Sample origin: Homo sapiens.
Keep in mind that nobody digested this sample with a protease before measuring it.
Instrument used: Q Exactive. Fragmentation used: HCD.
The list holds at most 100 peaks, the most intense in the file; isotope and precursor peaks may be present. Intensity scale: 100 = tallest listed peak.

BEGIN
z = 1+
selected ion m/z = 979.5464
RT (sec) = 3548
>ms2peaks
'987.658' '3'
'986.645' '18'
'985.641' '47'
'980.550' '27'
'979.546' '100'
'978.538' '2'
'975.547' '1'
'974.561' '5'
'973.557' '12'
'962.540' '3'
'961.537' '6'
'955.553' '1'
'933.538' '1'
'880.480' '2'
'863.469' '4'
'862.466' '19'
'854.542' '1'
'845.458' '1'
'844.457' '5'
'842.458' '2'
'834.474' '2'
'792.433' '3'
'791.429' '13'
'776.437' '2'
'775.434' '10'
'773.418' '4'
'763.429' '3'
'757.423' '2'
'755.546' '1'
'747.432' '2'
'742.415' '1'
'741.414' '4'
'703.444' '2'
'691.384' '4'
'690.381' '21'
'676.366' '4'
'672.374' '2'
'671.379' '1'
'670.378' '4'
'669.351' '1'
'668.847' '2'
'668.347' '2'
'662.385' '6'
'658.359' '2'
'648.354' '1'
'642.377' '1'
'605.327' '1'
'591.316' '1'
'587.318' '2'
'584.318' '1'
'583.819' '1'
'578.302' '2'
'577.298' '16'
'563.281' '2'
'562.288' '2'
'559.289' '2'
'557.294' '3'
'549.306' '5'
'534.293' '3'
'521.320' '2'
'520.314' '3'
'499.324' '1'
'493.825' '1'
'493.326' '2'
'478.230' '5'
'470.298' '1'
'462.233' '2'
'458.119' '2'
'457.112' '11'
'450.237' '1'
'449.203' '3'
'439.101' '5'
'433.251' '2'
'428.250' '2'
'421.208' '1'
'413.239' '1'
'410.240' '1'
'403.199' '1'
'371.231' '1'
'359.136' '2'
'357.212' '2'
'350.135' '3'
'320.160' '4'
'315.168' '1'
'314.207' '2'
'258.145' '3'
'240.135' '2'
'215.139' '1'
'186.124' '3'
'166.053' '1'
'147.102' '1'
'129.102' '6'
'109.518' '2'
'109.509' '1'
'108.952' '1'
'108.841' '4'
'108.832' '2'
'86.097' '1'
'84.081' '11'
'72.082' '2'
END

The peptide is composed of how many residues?
9 residues long.

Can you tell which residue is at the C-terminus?
V, valine.

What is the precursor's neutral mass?
With 1.00728 as the proton mass, (m/z − 1.00728) × 1 = 978.539 Da.

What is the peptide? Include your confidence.
KEGYVLTAV 0.99

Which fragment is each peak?
979.546 → p
980.550 → p M+1
690.381 → b6
862.466 → b8
577.298 → b5
791.429 → b7
84.081 → Imm-K-NH3
961.537 → p-H2O
662.385 → a6
549.306 → a5
844.457 → b8-H2O
478.230 → b4
773.418 → b7-H2O
691.384 → b6 M+1
863.469 → b8 M+1
320.160 → int(GYV)
449.203 → int(EGYV)
792.433 → b7 M+1
763.429 → a7
350.135 → int(EGY)
258.145 → b2
962.540 → p-H2O M+1
578.302 → b5 M+1
834.474 → a8
559.289 → b5-H2O
672.374 → b6-H2O
72.082 → Imm-V
314.207 → int(VLT)
845.458 → b8-H2O M+1
450.237 → a4
315.168 → b3
86.097 → Imm-L/I

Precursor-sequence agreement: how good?
Referenced to the computed m/z of 979.5459, the error is +0.5 ppm.

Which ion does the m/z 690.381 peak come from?
The ion observed at m/z 690.381 is b6. It represents the first 6 residues (KEGYVL), charge 1+.